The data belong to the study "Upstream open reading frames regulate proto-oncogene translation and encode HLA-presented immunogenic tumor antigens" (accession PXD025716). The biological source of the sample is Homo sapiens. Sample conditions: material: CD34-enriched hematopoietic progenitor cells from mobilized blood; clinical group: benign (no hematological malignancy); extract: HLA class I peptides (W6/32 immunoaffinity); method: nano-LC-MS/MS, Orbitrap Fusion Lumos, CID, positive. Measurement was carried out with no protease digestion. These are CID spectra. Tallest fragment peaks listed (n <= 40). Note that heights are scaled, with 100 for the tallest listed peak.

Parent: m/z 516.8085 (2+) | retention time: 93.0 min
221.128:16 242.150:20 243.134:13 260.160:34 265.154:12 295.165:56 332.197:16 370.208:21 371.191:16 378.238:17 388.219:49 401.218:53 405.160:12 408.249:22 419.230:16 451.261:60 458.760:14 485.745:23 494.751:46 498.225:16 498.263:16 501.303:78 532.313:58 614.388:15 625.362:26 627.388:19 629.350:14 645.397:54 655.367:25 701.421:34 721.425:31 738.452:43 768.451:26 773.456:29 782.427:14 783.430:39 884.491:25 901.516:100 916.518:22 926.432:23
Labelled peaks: y2 +QI = 260.160 | y3 +Q = 388.219 | y4 +L = 501.303 | y5 +I = 614.388 | y6 +S = 701.421 | b3 +FAI = 332.197 | b4 +S = 419.230 | b5 +I = 532.313 | b6 +L = 645.397 | b7 +Q = 773.456 | b8 +Q = 901.516 | y2-H2O = 242.150 | y2-NH3 = 243.134 | y3-H2O = 370.208 | y3-NH3 = 371.191 | b4-H2O = 401.218 | b6-H2O = 627.388 | b8-NH3 = 884.491
Possible identities: {"FAISILQQI": "50%", "FAISILQQL": "50%"}
These differ only by I and L, which have the same mass.
Observed mass: 1031.602 Da